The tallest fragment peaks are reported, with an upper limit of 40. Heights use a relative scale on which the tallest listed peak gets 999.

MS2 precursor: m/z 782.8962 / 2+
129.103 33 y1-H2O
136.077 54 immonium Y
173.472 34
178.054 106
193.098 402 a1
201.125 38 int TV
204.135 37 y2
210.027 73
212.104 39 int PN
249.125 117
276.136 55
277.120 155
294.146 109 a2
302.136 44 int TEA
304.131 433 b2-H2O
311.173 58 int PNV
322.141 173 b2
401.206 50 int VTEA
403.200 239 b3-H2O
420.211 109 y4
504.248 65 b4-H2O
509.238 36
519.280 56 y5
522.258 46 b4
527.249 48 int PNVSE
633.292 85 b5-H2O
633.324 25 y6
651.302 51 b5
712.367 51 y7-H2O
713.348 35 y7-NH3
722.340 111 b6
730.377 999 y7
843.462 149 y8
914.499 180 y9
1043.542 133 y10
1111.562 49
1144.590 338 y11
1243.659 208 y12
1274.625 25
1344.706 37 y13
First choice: [Carbamidomethyl]-YTVTEAIPNVSEGK
ID confidence: 0.90
Precursor error: -0.1 ppm; Bonds covered: 11 of 13; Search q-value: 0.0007; Residues whose order the peaks leave open: S11-E12, G13-K14

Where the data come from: The sample was obtained from Candidatus Kuenenia stuttgartensis. The peptides come from proteins digested with trypsin. MS/MS on Orbitrap Fusion, fragmentation by HCD.